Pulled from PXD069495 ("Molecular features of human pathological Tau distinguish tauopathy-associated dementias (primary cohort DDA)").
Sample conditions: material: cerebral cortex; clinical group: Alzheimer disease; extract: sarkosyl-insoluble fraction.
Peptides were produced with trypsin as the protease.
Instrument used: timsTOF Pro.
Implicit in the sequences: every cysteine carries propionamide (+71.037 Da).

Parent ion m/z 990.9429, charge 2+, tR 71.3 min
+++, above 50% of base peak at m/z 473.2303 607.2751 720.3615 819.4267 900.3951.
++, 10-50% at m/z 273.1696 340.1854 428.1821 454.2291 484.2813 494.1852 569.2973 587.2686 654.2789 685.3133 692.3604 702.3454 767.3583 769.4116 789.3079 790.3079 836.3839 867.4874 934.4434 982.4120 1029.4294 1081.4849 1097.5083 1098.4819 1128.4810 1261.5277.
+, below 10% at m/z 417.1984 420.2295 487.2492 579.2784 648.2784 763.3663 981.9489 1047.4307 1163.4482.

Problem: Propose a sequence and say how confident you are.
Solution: YSDQLIVDM[Oxidation]PTDNPELD
P(correct): 0.99
Lower-ranked matches: n/a

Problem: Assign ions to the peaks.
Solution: {"internal-PEL": 340.1854, "internal-NPEL": 454.2291, "y4": 473.2303, "b4": 494.1852, "a5": 579.2784, "y5": 587.2686, "b5": 607.2751, "internal-PTDNPE": 654.2789, "a6": 692.3604, "b6-H2O": 702.3454, "b6": 720.3615, "b7": 819.4267, "y8": 900.3951, "b8": 934.4434, "prec-H2O^2": 981.9489, "prec-NH3^2": 982.4120, "y9-H2O": 1029.4294, "y9": 1047.4307, "b9": 1081.4849, "y11": 1261.5277}

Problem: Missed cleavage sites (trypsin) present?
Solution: Missed sites: 0.

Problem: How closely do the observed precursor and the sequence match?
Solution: The m/z calculates to 990.9408, so the error is +2.1 ppm.

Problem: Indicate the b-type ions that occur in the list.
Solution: b4, b5, b6, b7, b8 and b9.